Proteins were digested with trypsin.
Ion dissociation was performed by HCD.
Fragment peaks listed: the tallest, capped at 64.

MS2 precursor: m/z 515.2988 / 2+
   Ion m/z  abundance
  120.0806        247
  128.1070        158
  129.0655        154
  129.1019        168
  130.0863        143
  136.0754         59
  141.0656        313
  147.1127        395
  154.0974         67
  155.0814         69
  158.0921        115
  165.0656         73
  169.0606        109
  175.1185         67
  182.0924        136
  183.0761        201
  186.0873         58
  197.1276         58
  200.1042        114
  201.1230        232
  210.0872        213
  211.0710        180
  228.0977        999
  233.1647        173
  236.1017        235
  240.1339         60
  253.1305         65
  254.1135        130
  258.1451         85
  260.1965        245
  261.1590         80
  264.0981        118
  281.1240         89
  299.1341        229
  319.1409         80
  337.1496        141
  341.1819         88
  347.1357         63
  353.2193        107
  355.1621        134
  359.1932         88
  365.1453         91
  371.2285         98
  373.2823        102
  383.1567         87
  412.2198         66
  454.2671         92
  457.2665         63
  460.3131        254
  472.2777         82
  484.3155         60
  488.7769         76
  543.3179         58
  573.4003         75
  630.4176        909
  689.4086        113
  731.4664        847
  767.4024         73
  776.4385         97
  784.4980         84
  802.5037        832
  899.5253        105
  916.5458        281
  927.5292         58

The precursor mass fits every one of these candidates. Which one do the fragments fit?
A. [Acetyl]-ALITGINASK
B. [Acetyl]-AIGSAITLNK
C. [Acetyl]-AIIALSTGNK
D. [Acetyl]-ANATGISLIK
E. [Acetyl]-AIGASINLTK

Final answer: D, [Acetyl]-ANATGISLIK. b and y ion matches: 2 for A, 3 for B, 3 for C, 11 for D and 2 for E.

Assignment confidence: 99%
Interpreted peaks:
m/z 129.1019: y1-H2O
m/z 130.0863: y1-NH3
m/z 147.1127: y1
m/z 158.0921: int(NA-CO)
m/z 186.0873: int(NA)
m/z 200.1042: a2
m/z 201.1230: int(IS)
m/z 210.0872: b2-H2O
m/z 211.0710: b2-NH3
m/z 228.0977: b2
m/z 240.1339: int(GIS-H2O)
m/z 258.1451: int(GIS)
m/z 260.1965: y2
m/z 281.1240: b3-H2O
m/z 299.1341: b3
m/z 359.1932: int(TGIS)
m/z 371.2285: int(GISL)
m/z 373.2823: y3
m/z 383.1567: b4-NH3
m/z 460.3131: y4
m/z 573.4003: y5
m/z 630.4176: y6
m/z 731.4664: y7
m/z 784.4980: y8-H2O
m/z 802.5037: y8
m/z 899.5253: y9-NH3
m/z 916.5458: y9